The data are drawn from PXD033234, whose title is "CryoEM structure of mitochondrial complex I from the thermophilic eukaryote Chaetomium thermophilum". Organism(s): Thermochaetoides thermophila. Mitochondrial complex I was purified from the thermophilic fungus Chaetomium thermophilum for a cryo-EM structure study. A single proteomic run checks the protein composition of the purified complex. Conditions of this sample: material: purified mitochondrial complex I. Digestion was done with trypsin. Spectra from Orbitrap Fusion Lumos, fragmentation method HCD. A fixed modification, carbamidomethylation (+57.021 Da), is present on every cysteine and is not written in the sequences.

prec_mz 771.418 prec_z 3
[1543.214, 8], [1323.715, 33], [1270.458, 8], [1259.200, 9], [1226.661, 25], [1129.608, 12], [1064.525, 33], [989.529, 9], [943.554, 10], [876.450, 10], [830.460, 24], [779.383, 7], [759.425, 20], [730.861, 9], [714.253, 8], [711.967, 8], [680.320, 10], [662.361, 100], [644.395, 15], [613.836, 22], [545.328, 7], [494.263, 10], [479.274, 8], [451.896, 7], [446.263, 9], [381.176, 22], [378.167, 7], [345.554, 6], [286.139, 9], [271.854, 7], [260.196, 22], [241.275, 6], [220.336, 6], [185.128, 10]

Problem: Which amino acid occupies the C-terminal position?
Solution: K (lysine).

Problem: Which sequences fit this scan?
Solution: AILSSFIEGAPPGELADVVADIK
Conf.: 0.99

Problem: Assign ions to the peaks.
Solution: b(2) (185.128); y(2) (260.196); internal ADV (286.139); internal PPGE (381.176); y(4) (446.263); internal PPGEL (494.263); y(5) (545.328); y(12) 2+ (613.836); y(6) (644.395); y(13) 2+ (662.361); y(7) (759.425); y(8) (830.460); y(9) (943.554); b(10) (989.529); y(11) (1129.608); y(12) (1226.661); y(13) (1323.715)

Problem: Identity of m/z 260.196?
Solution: The identity of the m/z 260.196 peak is y(2): the last 2 residues (IK), charge 1+.